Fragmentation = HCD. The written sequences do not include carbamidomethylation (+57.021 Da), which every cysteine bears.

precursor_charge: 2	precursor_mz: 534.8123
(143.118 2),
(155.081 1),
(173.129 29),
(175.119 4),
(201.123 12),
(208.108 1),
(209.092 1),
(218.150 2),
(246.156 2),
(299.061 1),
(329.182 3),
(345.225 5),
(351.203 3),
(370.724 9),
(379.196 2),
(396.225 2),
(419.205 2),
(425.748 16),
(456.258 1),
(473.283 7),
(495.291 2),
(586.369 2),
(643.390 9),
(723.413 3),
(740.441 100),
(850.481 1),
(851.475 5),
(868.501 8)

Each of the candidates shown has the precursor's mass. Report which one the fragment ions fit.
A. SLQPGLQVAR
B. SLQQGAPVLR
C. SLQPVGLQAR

Candidate A.

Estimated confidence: confident, 99%
Marked peaks: 740.441 (y7), 173.129 (a2), 201.123 (b2), 643.390 (y6), 370.724 (y7^2), 868.501 (y8), 473.283 (y4), 851.475 (y8-NH3), 345.225 (y3), 175.119 (y1), 329.182 (b3), 723.413 (y7-NH3), 396.225 (int. LQPG), 246.156 (y2), 586.369 (y5), 495.291 (int. PGLQV), 155.081 (int. PG), 456.258 (y4-NH3)